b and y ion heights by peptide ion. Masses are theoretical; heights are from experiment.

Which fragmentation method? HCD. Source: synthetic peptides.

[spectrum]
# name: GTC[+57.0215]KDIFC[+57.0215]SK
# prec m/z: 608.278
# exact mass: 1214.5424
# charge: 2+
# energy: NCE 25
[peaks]
(529.244 : 999) [y8++]
(769.355 : 999) [y6]
(234.145 : 333) [y2]
(541.244 : 333) [y4]
(654.328 : 333) [y5]
(897.450 : 333) [y7]

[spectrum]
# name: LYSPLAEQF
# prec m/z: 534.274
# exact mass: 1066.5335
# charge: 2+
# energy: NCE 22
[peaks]
(166.086 : 999) [y1]
(774.403 : 639) [b7]
(902.462 : 579) [b8]
(645.361 : 410) [b6]
(294.145 : 380) [y2]
(791.393 : 350) [y7]
(704.361 : 290) [y6]
(364.187 : 230) [b3]
(574.324 : 220) [b5]
(277.155 : 200) [b2]
(423.187 : 170) [y3]
(494.225 : 120) [y4]
(461.239 : 30) [b4]

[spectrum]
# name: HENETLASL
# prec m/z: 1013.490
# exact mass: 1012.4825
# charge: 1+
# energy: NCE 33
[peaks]
(267.109 : 999) [b2]
(510.194 : 639) [b4]
(611.242 : 579) [b5]
(724.326 : 579) [b6]
(795.363 : 490) [b7]
(381.152 : 250) [b3]
(882.395 : 190) [b8]